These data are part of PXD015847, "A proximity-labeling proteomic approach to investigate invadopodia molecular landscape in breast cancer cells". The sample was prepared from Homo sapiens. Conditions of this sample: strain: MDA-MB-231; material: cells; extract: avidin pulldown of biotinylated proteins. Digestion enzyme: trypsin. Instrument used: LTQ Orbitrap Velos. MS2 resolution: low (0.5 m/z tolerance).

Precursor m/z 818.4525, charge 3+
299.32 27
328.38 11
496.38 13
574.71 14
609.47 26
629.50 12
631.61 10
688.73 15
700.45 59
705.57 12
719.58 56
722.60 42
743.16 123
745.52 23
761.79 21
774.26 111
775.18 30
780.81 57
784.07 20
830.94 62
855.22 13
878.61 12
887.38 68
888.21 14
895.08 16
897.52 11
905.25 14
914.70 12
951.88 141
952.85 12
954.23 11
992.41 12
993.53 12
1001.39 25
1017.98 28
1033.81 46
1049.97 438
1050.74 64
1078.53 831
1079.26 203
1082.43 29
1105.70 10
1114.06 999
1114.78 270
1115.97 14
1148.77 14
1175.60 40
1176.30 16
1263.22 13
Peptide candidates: {"NLAGPVEIIGNIM[+15.9949]E[+57.0215]ISNLLNKK": "30%", "NLAGPVEIIGNIM[+15.9949]EISNLLNK[+57.0215]K": "30%"}
Peak labels (best match):
mz,ion
299.32,b3
743.16,y20^3+
745.52,y12^2+
774.26,y13^2+
830.94,y14^2+
887.38,y15^2+
951.88,y16^2+
1001.39,y17^2+
1049.97,y18^2+
1078.53,b11 or y19^2+
1114.06,y20^2+